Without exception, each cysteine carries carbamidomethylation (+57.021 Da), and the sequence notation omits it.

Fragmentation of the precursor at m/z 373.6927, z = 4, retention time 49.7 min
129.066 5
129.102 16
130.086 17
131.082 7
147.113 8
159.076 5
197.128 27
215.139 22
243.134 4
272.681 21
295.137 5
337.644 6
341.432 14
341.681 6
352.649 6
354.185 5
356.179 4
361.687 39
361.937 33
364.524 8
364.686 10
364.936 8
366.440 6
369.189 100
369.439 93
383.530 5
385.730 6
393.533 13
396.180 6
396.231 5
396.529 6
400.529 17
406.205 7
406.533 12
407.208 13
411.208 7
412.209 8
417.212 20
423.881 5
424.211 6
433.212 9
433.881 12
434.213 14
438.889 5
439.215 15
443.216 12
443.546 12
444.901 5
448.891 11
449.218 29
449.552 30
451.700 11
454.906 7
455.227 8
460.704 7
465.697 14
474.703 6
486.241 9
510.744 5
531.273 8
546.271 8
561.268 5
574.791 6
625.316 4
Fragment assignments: 147.11 is y_1; 272.68 is y_4++; 356.18 is y_5++; 546.27 is y_9++; 364.52 is y_9+++; 393.53 is y_10+++; 625.32 is y_11++; 417.21 is y_11+++; 454.91 is y_12+++; 341.43 is y_12++++; 243.13 is b_2; 129.10 is y_1-H2O; 130.09 is y_1-NH3; 439.22 is y_7-H2O++; 215.14 is a_2; 369.19 is prec-H2O++++; 369.44 is prec-NH3++++; 131.08 is internal-AS-CO; 159.08 is internal-AS; 197.13 is internal-PV; 341.68 is y_12++++ isotope
Peptide matches:
1. ELASPVSPELRQK + a calcium ion in place of two protons (+37.947 Da) (site open) | 0.90
Neutral mass: 1490.742 Da

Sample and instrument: The proteins underwent trypsin digestion. These are HCD spectra acquired on Orbitrap Exploris 480.